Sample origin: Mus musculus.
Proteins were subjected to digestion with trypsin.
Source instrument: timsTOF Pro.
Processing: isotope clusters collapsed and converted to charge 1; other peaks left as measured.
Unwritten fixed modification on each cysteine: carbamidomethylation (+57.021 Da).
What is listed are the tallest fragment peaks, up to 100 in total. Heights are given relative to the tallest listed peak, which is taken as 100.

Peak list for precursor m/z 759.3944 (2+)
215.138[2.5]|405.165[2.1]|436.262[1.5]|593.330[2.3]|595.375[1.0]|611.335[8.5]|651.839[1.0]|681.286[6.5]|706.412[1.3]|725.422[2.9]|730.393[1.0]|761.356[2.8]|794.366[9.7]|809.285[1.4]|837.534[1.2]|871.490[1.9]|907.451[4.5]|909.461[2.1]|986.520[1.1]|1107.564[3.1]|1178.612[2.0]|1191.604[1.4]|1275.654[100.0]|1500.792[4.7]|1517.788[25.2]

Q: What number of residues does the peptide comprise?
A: It contains 12 residues.

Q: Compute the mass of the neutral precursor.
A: The m/z less the proton mass (1.00728), all multiplied by 2, is 1516.774 Da.

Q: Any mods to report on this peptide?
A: Yes. To report: lactylation on K5.

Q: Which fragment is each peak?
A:
1275.654: y10
1517.788: precursor
794.366: y6
611.335: b5
681.286: y5
907.451: y7
1107.564: y8
215.138: a2
593.330: b5-H2O
405.165: y3
1178.612: y9
706.412: b6-H2O

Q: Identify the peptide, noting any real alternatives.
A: EIPAK[Lactyl]IIFEDDR (prob. 0.90)